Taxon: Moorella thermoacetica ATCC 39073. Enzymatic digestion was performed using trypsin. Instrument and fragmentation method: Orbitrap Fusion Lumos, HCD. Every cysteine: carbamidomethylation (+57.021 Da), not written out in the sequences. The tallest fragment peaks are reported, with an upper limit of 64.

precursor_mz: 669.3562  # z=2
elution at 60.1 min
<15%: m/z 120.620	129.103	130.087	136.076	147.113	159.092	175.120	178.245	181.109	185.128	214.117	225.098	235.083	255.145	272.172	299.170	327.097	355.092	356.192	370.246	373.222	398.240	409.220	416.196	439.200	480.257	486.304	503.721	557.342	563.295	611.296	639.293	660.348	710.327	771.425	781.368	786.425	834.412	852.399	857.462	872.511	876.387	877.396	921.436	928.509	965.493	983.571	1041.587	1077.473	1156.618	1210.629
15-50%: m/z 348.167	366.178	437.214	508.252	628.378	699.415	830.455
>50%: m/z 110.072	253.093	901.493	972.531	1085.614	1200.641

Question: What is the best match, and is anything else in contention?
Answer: HDLAAMAAAITPR [0.99]

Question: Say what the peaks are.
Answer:
| m/z | ion |
|---|---|
| 175.120 | y1 |
| 272.172 | y2 |
| 373.222 | y3 |
| 486.304 | y4 |
| 557.342 | y5 |
| 628.378 | y6 |
| 699.415 | y7 |
| 830.455 | y8 |
| 901.493 | y9 |
| 972.531 | y10 |
| 1085.614 | y11 |
| 1200.641 | y12 |
| 253.093 | b2 |
| 366.178 | b3 |
| 437.214 | b4 |
| 508.252 | b5 |
| 639.293 | b6 |
| 710.327 | b7 |
| 781.368 | b8 |
| 852.399 | b9 |
| 965.493 | b10 |
| 255.145 | y2-NH3 |
| 356.192 | y3-NH3 |
| 235.083 | b2-H2O |
| 348.167 | b3-H2O |
| 225.098 | a2 |
| 409.220 | a4 |
| 480.257 | a5 |
| 611.296 | a6 |
| 660.348 | parent-H2O 2+ |
| 185.128 | LA internal |
| 214.117 | AAA internal |
| 110.072 | Imm-H |